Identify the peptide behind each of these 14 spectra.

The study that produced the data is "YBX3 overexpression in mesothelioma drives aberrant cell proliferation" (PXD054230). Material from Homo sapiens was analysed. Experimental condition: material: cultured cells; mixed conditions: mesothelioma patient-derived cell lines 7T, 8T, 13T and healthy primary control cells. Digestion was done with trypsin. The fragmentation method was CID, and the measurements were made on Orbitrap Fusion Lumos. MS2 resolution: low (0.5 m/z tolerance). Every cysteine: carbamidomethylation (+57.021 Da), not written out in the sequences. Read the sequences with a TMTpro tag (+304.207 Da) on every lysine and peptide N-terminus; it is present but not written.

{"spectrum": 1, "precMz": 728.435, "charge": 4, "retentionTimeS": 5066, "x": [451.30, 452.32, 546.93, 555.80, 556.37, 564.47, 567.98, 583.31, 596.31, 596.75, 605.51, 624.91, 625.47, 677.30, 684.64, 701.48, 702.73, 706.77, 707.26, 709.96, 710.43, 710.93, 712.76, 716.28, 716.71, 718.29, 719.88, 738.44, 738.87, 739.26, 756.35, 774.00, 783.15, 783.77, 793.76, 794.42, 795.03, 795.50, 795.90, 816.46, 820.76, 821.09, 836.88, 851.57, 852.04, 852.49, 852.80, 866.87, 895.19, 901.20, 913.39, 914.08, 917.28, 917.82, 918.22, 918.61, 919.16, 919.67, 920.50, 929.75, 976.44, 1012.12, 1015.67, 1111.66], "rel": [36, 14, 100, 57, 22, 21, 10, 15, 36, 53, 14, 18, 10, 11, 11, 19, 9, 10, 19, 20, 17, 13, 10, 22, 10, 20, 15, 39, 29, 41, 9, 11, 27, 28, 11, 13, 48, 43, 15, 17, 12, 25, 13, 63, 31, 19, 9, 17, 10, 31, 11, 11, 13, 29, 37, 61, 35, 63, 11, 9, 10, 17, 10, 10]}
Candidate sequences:
  VNFETNTVLLGGLKDHLK, probability 99%
PTMs: only the fixed ones
Formula: C114[13C]21H223N27[15N]6O36
Fragment assignments: 851.57 [y10^2] | 795.03 [y9^2] | 451.30 [y1] | 901.20 [y11^2] | 564.47 [y2] | 701.48 [y3] | 816.46 [y4] | 452.32 [y1 13C] | 794.42 [b4]

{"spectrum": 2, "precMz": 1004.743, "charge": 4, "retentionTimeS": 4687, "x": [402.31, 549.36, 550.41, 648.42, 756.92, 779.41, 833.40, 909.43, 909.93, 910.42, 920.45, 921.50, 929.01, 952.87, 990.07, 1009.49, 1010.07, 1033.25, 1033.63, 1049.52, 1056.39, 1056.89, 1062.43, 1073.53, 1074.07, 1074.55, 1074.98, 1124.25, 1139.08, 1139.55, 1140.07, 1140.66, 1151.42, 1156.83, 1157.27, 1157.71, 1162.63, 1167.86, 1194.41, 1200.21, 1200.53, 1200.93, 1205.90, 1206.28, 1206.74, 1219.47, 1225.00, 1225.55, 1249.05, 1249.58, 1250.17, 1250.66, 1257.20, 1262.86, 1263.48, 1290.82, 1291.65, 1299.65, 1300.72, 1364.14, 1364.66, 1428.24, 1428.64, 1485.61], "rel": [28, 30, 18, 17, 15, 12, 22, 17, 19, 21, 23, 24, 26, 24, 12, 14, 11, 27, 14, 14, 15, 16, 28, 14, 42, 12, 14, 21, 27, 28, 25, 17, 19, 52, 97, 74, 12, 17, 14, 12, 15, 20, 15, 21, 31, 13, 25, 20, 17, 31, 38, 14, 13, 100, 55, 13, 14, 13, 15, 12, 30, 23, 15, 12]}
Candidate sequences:
  LGTDKCDNSSMSLQMGYTQGANQSGQVFGLGR, probability 99%
PTMs: only the fixed ones
Formula: C155[13C]14H273N45[15N]4O57S3
Fragment assignments: 1249.58 [b17^2] | 549.36 [y5] | 402.31 [y4] | 1139.08 [b15^2] | 920.45 [y9] | 833.40 [y8] | 1167.86 [b16^2] | 909.43 [b11^2] | 648.42 [y6] | 1056.89 [y20^2] | 756.92 [b8^2] | 1073.53 [b14^2] | 1009.49 [b13^2] | 1299.65 [b18^2] | 1290.82 [y13 or b18-H2O^2] | 1364.14 [b19^2] | 1162.63 [y11]

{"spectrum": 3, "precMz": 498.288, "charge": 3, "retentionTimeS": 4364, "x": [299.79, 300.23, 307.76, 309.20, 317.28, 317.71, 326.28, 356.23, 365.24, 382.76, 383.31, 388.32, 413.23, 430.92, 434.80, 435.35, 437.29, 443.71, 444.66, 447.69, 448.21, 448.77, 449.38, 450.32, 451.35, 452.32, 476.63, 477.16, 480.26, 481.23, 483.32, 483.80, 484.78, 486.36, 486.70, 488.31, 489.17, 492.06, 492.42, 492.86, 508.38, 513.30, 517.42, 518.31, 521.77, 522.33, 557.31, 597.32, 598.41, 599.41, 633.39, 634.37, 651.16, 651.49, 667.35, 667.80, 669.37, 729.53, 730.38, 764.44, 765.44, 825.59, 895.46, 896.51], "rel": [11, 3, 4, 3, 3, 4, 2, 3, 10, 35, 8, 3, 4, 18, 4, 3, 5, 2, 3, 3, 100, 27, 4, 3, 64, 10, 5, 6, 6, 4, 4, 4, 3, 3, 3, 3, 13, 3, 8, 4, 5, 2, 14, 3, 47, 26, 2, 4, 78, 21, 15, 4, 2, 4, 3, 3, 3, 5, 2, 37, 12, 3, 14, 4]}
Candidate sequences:
  TVQMMFK, probability 98%
PTMs: only the fixed ones
Formula: C55[13C]14H115N11[15N]4O16S2
Fragment assignments: 448.21 [b5^2] | 598.41 [y2] | 451.35 [y1] | 521.77 [b6^2] | 764.44 [b4] | 382.76 [b4^2] | 599.41 [y2 13C] | 430.92 [y4^2] | 633.39 [b3] | 895.46 [b5] | 765.44 [b4 13C] | 299.79 [y2^2] | 452.32 [y1 13C] | 365.24 [y3^2] | 492.42 [p-H2O^3] | 729.53 [y3] | 896.51 [b5 13C] | 634.37 [b3 13C] | 730.38 [y3 13C]

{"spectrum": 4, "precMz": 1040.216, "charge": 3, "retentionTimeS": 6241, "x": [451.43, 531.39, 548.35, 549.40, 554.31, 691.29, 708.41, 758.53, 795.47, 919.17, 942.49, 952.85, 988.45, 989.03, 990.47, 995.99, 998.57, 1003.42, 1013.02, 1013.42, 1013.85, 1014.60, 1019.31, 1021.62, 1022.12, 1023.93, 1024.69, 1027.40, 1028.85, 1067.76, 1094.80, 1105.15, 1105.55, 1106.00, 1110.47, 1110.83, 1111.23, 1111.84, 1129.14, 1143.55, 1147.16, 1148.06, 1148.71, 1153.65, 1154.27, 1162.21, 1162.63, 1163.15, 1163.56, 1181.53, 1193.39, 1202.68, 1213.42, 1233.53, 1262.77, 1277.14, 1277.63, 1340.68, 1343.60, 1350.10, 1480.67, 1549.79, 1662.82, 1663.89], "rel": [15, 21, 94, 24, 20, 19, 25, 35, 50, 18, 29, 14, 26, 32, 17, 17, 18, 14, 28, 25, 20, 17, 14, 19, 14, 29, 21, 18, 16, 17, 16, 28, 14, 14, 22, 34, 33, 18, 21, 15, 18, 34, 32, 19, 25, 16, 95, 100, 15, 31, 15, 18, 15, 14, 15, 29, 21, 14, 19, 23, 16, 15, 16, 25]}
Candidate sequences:
  LINLPEDYSSLINQASNFSCPK, probability 99%
PTMs: only the fixed ones
Formula: C126[13C]14H222N30[15N]4O43S
Fragment assignments: 1162.63 [b18^2] | 548.35 [y2] | 795.47 [y4] | 758.53 [b4] | 989.03 [b15^2] | 1181.53 [y18^2] | 942.49 [y5] | 1277.14 [b20-H2O^2] | 708.41 [y3] | 549.40 [y2 13C] | 531.39 [b2] | 1153.65 [b18-H2O^2] | 1662.82 [b12] | 1262.77 [b8] | 1549.79 [b11] | 1143.55 [y7] | 451.43 [y1]

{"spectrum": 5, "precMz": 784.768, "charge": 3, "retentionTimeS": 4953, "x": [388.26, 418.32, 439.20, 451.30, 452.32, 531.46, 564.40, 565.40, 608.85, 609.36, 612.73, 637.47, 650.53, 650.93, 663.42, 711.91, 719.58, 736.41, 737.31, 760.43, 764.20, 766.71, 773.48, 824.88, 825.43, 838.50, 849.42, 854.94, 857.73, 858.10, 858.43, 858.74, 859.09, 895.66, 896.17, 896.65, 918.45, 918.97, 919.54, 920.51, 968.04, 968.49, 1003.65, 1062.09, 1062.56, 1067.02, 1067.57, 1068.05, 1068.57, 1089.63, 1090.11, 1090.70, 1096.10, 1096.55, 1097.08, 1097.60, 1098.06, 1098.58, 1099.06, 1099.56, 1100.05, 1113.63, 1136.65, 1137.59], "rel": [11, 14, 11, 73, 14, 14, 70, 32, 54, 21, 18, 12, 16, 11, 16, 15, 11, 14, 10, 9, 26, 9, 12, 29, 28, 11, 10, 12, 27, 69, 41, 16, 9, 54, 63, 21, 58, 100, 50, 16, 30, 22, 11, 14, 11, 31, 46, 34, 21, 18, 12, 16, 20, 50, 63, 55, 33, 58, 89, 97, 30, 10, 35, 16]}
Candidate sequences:
  LLLEFTDTSYEEKR, probability 90%
PTMs: only the fixed ones
Formula: C94[13C]14H172N20[15N]4O33
Fragment assignments: 608.85 [y7^2] | 1136.65 [b7] | 968.04 [y13^2] | 1089.63 [b13^2] | 1137.59 [b7 13C] | 531.46 [b2] | 736.41 [y3] | 418.32 [b1] | 773.48 [b4] | 854.94 [y11^2] | 1003.65 [b6-H2O]

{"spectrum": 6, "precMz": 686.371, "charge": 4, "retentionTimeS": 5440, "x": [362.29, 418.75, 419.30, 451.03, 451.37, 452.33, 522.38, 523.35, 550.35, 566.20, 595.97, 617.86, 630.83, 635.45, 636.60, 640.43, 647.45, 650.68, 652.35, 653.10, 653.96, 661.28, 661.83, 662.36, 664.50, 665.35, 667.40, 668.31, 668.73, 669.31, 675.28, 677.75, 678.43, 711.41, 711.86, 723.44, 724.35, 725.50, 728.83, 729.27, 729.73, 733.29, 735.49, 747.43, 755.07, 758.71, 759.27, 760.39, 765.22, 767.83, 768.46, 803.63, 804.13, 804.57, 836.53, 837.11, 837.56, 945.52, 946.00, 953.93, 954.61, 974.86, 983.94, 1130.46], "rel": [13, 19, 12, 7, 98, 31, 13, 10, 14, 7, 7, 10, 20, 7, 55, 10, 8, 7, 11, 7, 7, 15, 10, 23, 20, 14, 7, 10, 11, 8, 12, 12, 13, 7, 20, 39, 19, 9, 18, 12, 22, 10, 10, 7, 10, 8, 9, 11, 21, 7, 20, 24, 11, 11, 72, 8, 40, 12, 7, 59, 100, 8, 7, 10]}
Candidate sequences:
  VTFALPDDAETEDTGVLNVK, probability 90%
PTMs: only the fixed ones
Formula: C109[13C]14H198N24[15N]4O41
Fragment assignments: 451.37 [y1] | 836.53 [b5] | 953.93 [y15^2] | 723.44 [b4] | 452.33 [y1 13C] | 664.50 [y3] | 724.35 [b4 13C] | 550.35 [y2] | 652.35 [b3] | 755.07 [y11^2] | 647.45 [y3-NH3]

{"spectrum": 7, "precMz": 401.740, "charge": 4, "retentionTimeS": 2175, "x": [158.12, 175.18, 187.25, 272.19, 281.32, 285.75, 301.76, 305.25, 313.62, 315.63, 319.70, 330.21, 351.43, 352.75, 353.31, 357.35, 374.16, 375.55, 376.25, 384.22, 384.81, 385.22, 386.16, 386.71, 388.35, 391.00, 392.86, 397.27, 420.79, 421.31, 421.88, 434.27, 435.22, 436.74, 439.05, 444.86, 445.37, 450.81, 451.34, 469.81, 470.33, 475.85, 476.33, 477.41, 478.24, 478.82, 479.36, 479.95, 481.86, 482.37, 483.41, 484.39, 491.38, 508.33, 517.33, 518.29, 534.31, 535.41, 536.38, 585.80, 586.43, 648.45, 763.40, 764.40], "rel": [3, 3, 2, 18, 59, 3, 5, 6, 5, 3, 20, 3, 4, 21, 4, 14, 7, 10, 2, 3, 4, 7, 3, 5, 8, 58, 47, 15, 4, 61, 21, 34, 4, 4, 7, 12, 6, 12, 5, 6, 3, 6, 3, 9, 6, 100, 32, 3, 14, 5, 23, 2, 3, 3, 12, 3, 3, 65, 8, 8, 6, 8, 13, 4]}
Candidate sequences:
  ETLDHKPR, probability 99%
PTMs: only the fixed ones
Formula: C58[13C]14H120N16[15N]4O20
Fragment assignments: 478.82 [y5^2] | 535.41 [b2 or y6^2] | 421.31 [y4^2] | 281.32 [y4^3] | 391.00 [y7^3] | 434.27 [b1] | 352.75 [y3^2] | 319.70 [y5^3] | 272.19 [y2] | 397.27 [p-H2O^4] | 357.35 [y6^3] | 763.40 [b4] | 450.81 [b5^2] | 517.33 [b2-H2O] | 477.41 [b7^3] | 648.45 [b3] | 764.40 [b4 13C] | 435.22 [b1 13C] | 518.29 [b2-H2O 13C] | 175.18 [y1]

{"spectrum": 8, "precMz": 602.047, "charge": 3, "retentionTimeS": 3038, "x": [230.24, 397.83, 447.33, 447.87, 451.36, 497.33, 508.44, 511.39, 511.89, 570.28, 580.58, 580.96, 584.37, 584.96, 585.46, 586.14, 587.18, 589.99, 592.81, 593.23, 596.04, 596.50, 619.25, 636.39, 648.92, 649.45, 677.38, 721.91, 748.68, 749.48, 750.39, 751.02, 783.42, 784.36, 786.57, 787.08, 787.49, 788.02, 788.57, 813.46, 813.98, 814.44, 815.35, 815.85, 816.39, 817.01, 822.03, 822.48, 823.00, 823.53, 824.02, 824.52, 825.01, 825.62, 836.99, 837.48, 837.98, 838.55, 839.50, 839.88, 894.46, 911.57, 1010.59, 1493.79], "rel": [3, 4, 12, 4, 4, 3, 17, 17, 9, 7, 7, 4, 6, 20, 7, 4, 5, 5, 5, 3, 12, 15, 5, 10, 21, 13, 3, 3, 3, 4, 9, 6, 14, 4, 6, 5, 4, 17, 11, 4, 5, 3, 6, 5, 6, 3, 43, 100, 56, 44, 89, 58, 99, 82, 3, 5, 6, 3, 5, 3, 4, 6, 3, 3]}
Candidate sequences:
  GKVQFQGK, probability 90%
PTMs: only the fixed ones
Formula: C64[13C]21H141N15[15N]6O20
Fragment assignments: 648.92 [b6^2] | 584.96 [b5^2] | 508.44 [y2] | 511.39 [b4^2] | 783.42 [y4] | 596.04 [p-H2O^3] | 447.33 [b3^2] | 636.39 [y3] | 911.57 [y5] | 397.83 [b2^2] | 784.36 [y4 13C] | 451.36 [y1] | 894.46 [y5-NH3] | 1010.59 [y6] | 677.38 [b7^2] | 721.91 [y7^2]

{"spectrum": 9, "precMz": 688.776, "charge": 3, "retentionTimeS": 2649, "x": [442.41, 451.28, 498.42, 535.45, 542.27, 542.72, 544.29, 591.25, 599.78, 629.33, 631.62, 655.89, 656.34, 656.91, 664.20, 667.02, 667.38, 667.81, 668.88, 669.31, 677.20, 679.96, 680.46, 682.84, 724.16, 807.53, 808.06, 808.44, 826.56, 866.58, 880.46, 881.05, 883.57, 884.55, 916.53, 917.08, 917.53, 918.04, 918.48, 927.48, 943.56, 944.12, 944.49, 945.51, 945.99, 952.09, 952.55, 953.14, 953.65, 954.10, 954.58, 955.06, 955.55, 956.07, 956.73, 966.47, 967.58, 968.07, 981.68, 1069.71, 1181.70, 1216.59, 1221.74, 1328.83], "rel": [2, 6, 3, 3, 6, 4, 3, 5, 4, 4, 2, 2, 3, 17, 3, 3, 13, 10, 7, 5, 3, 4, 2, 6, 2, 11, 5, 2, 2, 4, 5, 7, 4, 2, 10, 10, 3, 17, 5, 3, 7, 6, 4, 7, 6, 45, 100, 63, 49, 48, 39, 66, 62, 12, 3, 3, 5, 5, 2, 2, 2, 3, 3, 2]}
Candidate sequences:
  KEESVKK, probability 90%
PTMs: only the fixed ones
Formula: C68[13C]28H166N14[15N]8O25
Fragment assignments: 807.53 [b6^2] | 451.28 [y1] | 967.58 [a3] | 883.57 [y2] | 535.45 [y4^2] | 884.55 [y2 13C] | 1181.70 [b5] | 1069.71 [y4]

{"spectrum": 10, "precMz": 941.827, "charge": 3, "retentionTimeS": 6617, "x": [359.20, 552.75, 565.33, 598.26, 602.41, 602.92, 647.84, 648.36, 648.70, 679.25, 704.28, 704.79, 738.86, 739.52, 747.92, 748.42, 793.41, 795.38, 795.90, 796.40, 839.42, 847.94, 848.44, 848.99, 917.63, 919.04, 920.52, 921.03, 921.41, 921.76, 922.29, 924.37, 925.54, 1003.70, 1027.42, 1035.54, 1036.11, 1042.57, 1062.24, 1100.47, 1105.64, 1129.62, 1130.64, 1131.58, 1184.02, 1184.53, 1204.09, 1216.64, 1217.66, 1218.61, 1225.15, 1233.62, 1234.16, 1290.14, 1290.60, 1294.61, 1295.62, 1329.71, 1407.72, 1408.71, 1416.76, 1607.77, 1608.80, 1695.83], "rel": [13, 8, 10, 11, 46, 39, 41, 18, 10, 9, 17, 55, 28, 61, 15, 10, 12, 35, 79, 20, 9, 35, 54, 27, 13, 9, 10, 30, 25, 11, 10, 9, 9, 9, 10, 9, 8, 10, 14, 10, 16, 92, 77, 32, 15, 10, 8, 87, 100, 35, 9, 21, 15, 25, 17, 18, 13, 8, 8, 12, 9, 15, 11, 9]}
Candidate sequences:
  TSWLQDCVLSLSPTNDLMVIAR, probability 90%
PTMs: only the fixed ones
Formula: C117[13C]7H204N30[15N]2O38S2
Fragment assignments: 1129.62 [y10] | 1216.64 [y11] | 1130.64 [y10 13C] | 647.84 [b8^2] | 795.38 [b11-H2O^2] | 847.94 [b12^2] | 1290.14 [b20^2] | 1233.62 [b19^2] | 1294.61 [b8] | 1607.77 [b11] | 1184.02 [b18^2] | 1295.62 [b8 13C] | 359.20 [y3] | 1608.80 [b11 13C] | 920.52 [b5] | 565.33 [y10^2] | 1416.76 [y13] | 1035.54 [b6] | 679.25 [b3] | 1329.71 [y12] | 1407.72 [b9]

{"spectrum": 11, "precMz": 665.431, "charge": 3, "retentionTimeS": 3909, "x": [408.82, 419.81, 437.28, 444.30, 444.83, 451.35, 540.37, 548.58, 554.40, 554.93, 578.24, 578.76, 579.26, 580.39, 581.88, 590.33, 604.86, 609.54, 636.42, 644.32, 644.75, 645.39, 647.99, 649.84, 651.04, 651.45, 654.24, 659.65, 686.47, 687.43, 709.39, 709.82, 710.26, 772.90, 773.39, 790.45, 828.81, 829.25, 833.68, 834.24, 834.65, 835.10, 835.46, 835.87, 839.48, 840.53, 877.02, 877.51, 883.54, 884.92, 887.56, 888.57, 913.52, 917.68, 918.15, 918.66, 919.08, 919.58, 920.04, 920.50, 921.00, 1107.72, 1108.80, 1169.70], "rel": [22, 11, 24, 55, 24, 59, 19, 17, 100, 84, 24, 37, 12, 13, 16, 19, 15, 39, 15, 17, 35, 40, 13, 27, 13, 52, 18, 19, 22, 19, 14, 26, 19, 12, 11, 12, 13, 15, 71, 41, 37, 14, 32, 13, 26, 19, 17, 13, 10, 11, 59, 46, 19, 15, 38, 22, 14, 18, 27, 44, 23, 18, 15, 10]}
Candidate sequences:
  TKVGLPPLEK, probability 99%
PTMs: only the fixed ones
Formula: C74[13C]21H163N15[15N]6O23
Fragment assignments: 554.40 [b5^2] | 887.56 [y5] | 451.35 [y1] | 444.30 [y5^2] | 651.45 [b7^2] | 578.76 [y8^2] | 659.65 [p-H2O^3] | 1107.72 [b5] | 1108.80 [b5 13C] | 580.39 [y2] | 790.45 [y4] | 419.81 [b2^2]

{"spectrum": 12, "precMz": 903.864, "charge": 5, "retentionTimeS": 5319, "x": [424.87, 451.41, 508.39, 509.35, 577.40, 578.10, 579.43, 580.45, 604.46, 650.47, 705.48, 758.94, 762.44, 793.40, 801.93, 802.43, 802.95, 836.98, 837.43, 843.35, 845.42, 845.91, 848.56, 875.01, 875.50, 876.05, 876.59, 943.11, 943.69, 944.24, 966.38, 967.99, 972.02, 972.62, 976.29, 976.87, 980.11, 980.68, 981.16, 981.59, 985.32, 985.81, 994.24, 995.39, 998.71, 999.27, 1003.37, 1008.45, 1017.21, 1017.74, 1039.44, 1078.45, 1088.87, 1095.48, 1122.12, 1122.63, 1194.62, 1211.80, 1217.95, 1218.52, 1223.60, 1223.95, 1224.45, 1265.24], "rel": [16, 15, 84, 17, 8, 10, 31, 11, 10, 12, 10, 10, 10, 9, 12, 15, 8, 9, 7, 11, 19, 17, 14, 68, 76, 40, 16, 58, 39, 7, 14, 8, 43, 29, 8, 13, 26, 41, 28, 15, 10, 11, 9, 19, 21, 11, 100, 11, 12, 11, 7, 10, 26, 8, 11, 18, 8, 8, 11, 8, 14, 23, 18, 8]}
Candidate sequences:
  EGITGPPADSSKPIGPDDAIDALSSDFTCGSPTAAGK, probability 90%
PTMs: only the fixed ones
Formula: C176[13C]21H315N43[15N]6O68S
Fragment assignments: 508.39 [y2] | 875.01 [b12^2] | 579.43 [y3] | 980.11 [b14^2] | 845.42 [y14^2] | 509.35 [y2 13C] | 424.87 [y6^2] | 451.41 [y1] | 848.56 [y6] | 801.93 [y13^2] | 650.47 [y4] | 580.45 [y3 13C] | 604.46 [b3] | 705.48 [b4] | 762.44 [b5] | 1211.80 [b10-H2O]

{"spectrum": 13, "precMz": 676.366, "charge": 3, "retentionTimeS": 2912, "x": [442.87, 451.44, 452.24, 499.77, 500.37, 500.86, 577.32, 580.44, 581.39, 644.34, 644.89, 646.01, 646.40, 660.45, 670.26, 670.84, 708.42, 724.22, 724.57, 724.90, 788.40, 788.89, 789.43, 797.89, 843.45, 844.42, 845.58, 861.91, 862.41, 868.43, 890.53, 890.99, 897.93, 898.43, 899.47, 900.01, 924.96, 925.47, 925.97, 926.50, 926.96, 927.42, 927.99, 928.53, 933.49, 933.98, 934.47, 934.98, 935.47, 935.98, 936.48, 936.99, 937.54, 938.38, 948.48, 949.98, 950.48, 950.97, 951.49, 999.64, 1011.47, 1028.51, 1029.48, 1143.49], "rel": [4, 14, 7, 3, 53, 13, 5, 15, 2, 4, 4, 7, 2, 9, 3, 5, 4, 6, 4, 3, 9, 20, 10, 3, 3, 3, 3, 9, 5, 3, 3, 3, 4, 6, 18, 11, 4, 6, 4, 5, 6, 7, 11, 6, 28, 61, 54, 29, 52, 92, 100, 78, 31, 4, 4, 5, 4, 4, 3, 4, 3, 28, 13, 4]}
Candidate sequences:
  FKDCCQEK, probability 99%
PTMs: only the fixed ones
Formula: C69[13C]21H146N16[15N]6O25S2
Fragment assignments: 500.37 [b3^2] | 1028.51 [y5] | 580.44 [y2] | 451.44 [y1] | 1029.48 [y5 13C] | 788.40 [y7^2] | 660.45 [b5^2] | 724.57 [b6^2] | 999.64 [b3] | 1143.49 [y6] | 708.42 [y3] | 868.43 [y4] | 581.39 [y2 13C]

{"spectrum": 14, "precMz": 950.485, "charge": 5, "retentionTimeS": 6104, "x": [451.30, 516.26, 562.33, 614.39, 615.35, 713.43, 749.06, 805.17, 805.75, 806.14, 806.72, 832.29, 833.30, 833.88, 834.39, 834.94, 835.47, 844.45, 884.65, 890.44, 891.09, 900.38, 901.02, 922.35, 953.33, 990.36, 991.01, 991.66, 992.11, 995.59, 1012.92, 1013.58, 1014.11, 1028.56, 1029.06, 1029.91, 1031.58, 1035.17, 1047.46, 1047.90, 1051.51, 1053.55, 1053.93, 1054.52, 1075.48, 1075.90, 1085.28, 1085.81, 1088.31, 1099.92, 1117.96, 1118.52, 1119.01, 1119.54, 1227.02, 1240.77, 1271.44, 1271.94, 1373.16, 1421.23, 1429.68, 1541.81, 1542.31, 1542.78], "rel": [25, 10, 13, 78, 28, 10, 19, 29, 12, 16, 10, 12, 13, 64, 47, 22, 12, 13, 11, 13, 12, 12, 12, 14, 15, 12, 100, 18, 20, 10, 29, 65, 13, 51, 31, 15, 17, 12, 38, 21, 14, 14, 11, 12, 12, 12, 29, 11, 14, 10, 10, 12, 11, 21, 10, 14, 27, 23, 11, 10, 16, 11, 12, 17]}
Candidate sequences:
  IADISQVYTQNAEMRPLGCCMILIGIDEEQGPQVYK, probability 90%
PTMs: only the fixed ones
Formula: C194[13C]14H337N49[15N]4O64S4
Fragment assignments: 614.39 [y2] | 833.88 [y12^2] | 1047.46 [y24^3] | 1012.92 [b15^2] | 615.35 [y2 13C] | 451.30 [y1] | 749.06 [y10^2] | 1031.58 [b7] | 562.33 [y7^2] | 890.44 [y13^2] | 1541.81 [b24^2] | 1227.02 [b19^2] | 995.59 [y6] | 713.43 [y3]